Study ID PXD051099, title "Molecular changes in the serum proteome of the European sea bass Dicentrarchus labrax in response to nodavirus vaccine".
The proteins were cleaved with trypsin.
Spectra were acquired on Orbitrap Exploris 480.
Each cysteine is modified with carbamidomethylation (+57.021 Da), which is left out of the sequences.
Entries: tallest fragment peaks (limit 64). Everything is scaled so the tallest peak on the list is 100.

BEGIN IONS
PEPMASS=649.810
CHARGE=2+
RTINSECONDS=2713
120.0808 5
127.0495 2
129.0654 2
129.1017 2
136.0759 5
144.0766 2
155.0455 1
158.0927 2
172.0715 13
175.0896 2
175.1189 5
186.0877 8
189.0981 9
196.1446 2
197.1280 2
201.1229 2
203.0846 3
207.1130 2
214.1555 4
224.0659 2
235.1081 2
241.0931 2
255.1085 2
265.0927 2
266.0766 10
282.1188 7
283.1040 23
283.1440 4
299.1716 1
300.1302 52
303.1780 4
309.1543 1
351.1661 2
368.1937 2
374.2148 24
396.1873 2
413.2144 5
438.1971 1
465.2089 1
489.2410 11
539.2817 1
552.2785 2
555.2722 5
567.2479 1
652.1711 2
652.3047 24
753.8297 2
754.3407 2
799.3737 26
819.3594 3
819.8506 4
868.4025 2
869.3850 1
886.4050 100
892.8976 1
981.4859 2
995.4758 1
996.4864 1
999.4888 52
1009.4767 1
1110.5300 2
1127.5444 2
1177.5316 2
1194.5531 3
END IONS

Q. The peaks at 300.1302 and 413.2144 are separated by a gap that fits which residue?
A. Here the gap is 113.0842, a match for leucine or isoleucine (L/I) with its residue mass of 113.0841.

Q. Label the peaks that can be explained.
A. y1 +R = 175.12, y3 +GA = 303.18, y4 +A = 374.21, y5 +D = 489.24, y6 +Y = 652.30, y7 +F = 799.37, y8 +S = 886.41, y9 +I = 999.49, y10 +Q = 1127.54, b2 +NG = 172.07, b3 +Q = 300.13, b4 +I = 413.21, y1-NH3 = 158.09, y8-H2O = 868.40, y8-NH3 = 869.39, y9-H2O = 981.49, y10-NH3 = 1110.53, y10-H2O²⁺ = 555.27, b2-NH3 = 155.05, b3-H2O = 282.12, b3-NH3 = 283.10, b4-NH3 = 396.19, a2 = 144.08, internal AG = 129.07, internal GQ = 186.09, internal IS = 201.12, internal SF-CO = 207.11, internal SF = 235.11, internal GQI = 299.17, imm(F) = 120.08, imm(Y) = 136.08

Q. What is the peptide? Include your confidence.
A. {"NGQISFYDAGAR": "99%"}

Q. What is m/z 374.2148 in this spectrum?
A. At m/z 374.2148 the ion is y4, which denotes the last 4 residues (AGAR), charge 1+.

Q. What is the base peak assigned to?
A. Ion y8 is the peak at m/z 886.4050: the last 8 residues (SFYDAGAR), charge 1+.

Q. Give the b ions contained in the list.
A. b2, b3 and b4.

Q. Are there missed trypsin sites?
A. Count: 0.